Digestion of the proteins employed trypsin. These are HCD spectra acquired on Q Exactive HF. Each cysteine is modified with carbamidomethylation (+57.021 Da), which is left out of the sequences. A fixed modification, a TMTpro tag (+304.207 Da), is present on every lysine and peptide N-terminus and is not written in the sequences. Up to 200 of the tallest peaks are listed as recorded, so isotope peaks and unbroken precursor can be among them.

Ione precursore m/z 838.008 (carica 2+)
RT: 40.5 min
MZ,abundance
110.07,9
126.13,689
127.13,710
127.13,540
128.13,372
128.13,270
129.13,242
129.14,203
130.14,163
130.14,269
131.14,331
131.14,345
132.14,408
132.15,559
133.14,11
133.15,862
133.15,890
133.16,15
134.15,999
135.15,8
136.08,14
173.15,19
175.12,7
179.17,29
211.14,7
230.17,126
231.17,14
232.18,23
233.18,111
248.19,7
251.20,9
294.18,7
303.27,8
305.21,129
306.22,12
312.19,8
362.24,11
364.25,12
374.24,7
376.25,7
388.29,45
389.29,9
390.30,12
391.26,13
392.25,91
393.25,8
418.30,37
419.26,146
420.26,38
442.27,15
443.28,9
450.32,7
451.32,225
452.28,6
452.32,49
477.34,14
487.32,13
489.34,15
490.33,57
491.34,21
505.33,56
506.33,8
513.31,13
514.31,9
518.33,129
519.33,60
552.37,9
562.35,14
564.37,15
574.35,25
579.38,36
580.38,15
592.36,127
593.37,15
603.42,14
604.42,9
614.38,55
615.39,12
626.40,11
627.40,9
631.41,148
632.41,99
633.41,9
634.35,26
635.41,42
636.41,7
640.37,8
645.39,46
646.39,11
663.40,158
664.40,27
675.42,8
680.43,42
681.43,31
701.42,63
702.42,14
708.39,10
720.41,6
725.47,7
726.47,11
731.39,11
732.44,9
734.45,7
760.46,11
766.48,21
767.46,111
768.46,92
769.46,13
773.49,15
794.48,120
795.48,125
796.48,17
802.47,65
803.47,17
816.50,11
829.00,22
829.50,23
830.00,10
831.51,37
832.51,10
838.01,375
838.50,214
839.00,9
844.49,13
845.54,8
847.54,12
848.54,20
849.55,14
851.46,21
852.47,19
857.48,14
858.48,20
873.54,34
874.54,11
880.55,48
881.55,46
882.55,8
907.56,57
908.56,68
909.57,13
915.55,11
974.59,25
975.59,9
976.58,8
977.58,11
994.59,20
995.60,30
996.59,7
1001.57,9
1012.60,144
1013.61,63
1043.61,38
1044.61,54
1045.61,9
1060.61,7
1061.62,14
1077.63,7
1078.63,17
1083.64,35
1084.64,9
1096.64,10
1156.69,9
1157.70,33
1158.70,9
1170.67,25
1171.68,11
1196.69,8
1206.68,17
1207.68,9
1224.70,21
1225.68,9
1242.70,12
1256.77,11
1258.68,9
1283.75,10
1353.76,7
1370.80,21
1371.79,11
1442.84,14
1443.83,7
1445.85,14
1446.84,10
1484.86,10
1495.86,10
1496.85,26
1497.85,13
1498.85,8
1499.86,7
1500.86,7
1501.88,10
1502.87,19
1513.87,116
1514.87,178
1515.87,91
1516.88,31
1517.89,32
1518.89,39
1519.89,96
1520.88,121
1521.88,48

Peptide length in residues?
It has 10 residues.

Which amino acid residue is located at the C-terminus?
The residue is lysine (K).

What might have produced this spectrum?
* SLSAPLTSYK (prob. 0.90)

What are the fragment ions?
[(134.15, "reporter"), (133.15, "reporter"), (133.15, "reporter"), (127.13, "reporter"), (126.13, "reporter"), (132.15, "reporter"), (127.13, "reporter"), (132.14, "reporter"), (838.01, "precursor²⁺"), (128.13, "reporter"), (131.14, "reporter"), (131.14, "reporter"), (128.13, "reporter"), (130.14, "reporter"), (129.13, "reporter"), (451.32, "y1"), (838.50, "precursor²⁺ iso1"), (129.14, "reporter"), (130.14, "reporter"), (663.40, "b4"), (1012.60, "y6"), (305.21, "whole tag"), (592.36, "b3"), (392.25, "b1"), (802.47, "y4"), (1013.61, "y6 iso1"), (701.42, "y3"), (505.33, "b2"), (614.38, "y2"), (452.32, "y1 iso1"), (645.39, "b4-H2O"), (635.41, "a4"), (1043.61, "b8-H2O"), (1083.64, "y7"), (873.54, "b6"), (664.40, "b4 iso1"), (574.35, "b3-H2O"), (974.59, "b7"), (1170.67, "y8"), (829.50, "precursor-H2O²⁺ iso1"), (829.00, "precursor-H2O²⁺"), (994.59, "y6-H2O"), (1206.68, "b9-H2O"), (803.47, "y4 iso1"), (133.16, "reporter"), (593.37, "b3 iso1"), (564.37, "a3"), (136.08, "Y immonium"), (477.34, "a2"), (1061.62, "b8"), (702.42, "y3 iso1"), (487.32, "b2-H2O"), (364.25, "a1"), (615.39, "y2 iso1"), (306.22, "whole tag iso1"), (915.55, "y5"), (1171.68, "y8 iso1"), (874.54, "b6 iso1"), (133.14, "reporter"), (646.39, "b4-H2O iso1"), (760.46, "b5"), (830.00, "precursor-H2O²⁺ iso2"), (1283.75, "y9"), (1084.64, "y7 iso1"), (975.59, "b7 iso1"), (839.00, "precursor²⁺ iso2"), (1207.68, "b9-H2O iso1"), (312.19, "int(PLT)"), (135.15, "reporter"), (393.25, "b1 iso1"), (845.54, "a6"), (506.33, "b2 iso1"), (294.18, "int(PLT-H2O)"), (636.41, "a4 iso1")]

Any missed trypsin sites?
Missed sites: 0.

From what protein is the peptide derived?
Leucine--tRNA ligase, cytoplasmic (LARS1, Q9P2J5), residues 361 to 370.

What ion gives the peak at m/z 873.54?
m/z 873.54 is b6: the first 6 residues (SLSAPL), charge 1+.